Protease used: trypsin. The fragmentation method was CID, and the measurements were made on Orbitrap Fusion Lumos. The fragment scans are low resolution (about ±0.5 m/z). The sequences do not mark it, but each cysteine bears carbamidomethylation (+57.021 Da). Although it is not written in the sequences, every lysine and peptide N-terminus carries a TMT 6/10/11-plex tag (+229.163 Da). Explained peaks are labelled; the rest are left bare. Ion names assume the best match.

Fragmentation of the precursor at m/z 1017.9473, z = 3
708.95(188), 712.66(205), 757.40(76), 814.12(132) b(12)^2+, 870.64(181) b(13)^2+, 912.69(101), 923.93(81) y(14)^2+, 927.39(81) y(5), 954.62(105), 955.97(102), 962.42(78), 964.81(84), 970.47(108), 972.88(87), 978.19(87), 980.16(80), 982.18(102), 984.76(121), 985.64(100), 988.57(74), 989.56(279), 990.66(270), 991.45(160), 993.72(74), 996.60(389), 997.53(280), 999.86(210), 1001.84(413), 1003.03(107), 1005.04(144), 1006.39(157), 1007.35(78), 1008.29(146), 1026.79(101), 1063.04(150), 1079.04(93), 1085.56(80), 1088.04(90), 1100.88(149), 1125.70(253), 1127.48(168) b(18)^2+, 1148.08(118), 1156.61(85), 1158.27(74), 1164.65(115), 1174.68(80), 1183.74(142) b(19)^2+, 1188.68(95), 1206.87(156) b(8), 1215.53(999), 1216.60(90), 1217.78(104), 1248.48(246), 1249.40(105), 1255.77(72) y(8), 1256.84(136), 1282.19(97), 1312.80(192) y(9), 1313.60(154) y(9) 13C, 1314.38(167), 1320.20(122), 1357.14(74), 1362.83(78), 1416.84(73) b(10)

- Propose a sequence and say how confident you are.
  GKLPPGPTPLPIIGNTLQIYM[+15.9949]K
How sure: 98%